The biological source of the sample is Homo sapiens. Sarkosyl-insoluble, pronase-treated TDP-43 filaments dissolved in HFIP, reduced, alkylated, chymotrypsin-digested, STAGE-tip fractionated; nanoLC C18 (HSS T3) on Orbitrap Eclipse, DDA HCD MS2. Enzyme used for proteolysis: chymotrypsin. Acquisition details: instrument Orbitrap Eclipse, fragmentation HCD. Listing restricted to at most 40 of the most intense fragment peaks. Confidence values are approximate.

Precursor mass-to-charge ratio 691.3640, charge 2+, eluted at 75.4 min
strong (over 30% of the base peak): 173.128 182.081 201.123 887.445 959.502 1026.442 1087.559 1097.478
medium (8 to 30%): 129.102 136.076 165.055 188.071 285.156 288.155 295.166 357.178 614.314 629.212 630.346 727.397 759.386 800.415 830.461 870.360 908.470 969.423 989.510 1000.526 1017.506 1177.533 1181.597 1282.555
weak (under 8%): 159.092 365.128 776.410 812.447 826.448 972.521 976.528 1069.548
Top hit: SLSSVDKLEQIY (0.99)
Modified residues: none | Theoretical neutral mass: 1380.7137 Da | Mass error: -0.2 ppm | Matched intensity: 52% | Backbone bonds with an ion: 7 of 11 | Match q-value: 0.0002 | Observed mass: 1380.713 Da | Residues the ladder does not order: S1-L2, S4-V5, D6-L8
Fragment assignments:
imm(Y) 136.076
a_2 173.128
y_1 182.081
b_2 201.123
b_3 288.155
y_2 295.166
b_4-18 357.178
b_8-18 812.447
b_8 830.461
y_7 908.470
b_9 959.502
b_10-18 1069.548
b_10 1087.559
y_10 1181.597